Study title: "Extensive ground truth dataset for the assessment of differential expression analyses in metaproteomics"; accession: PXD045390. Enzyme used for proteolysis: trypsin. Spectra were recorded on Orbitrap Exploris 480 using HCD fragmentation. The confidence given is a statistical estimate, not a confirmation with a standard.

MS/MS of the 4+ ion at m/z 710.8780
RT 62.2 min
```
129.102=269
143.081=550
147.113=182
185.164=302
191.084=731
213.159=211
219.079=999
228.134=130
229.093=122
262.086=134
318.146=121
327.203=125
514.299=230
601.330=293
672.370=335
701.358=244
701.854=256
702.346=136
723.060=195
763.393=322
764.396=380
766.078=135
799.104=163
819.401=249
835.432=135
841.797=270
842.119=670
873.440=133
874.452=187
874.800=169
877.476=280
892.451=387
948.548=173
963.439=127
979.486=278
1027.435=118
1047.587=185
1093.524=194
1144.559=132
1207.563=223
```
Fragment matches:
y1: 147.113
y9: 948.548
y20+++: 723.060
y21+++: 766.078
y22+++: 799.104
y24+++: 841.797
y25+++: 874.800
b2: 219.079
b3: 318.146
y1-H2O: 129.102
b17-NH3++: 874.452
a2: 191.084
int VGA: 228.134
Suggested sequence: SMVGAVEPTRPEVPSVQQPHRPSGAVK (confidence 0.90)
Modified residues: none; Elemental formula: C122H202N38O38S; Calculated monoisotopic mass: 2839.4763 Da; Mass error: +2.3 ppm; Explained intensity: 36%; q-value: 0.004; Neutral mass: 2839.483 Da; Order taken from the database: S1-M2, G4-A5, P8-Q18, P19-V26
Looks chimeric with: VLNNSGYASPELR, 2+, precursor 710.36. Ions: b2 213.159, b3 327.203, y4 514.299, y5 601.330, y6 672.370, b8 819.401, y7 835.432, y8 892.451, y9 979.486, y10 1093.524, y11 1207.563